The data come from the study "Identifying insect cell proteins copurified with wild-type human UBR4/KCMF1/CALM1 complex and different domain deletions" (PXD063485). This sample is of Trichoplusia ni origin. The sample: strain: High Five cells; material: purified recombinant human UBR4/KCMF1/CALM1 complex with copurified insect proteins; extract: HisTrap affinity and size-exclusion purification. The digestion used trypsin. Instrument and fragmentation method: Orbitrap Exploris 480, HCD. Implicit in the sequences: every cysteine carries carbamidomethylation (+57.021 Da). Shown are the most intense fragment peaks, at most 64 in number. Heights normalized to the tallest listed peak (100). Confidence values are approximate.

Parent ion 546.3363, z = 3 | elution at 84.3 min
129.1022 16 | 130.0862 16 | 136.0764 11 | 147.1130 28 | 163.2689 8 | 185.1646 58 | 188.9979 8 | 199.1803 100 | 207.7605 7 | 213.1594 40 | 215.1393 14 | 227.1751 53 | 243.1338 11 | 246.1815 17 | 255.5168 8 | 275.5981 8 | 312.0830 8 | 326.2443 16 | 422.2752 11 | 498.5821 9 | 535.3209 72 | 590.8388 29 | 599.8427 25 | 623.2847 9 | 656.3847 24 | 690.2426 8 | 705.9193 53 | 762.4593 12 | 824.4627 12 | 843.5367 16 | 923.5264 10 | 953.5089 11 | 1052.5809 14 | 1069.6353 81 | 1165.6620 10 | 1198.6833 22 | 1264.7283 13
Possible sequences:
- LLVIEPEQRLSLVK (99%)
Chemical formula: C75H133N19O21; Explained intensity: 82%; Bond coverage: 8 of 13; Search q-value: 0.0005; Taxon: Trichoplusia ni; Neutral mass: 1635.987 Da; Order taken from the database: P6-E7, Q8-L12
Fragment annotation:
* 147.1130 = y1
* 246.1815 = y2
* 843.5367 = y7
* 422.2752 = y7^2
* 1069.6353 = y9
* 535.3209 = y9^2
* 1198.6833 = y10
* 599.8427 = y10^2
* 656.3847 = y11^2
* 705.9193 = y12^2
* 762.4593 = y13^2
* 227.1751 = b2
* 326.2443 = b3
* 129.1022 = y1-H2O
* 130.0862 = y1-NH3
* 215.1393 = y4-NH3^2
* 590.8388 = y10-H2O^2
* 199.1803 = a2
* 185.1646 = int. LV-CO
* 213.1594 = int. LV
* 243.1338 = int. IE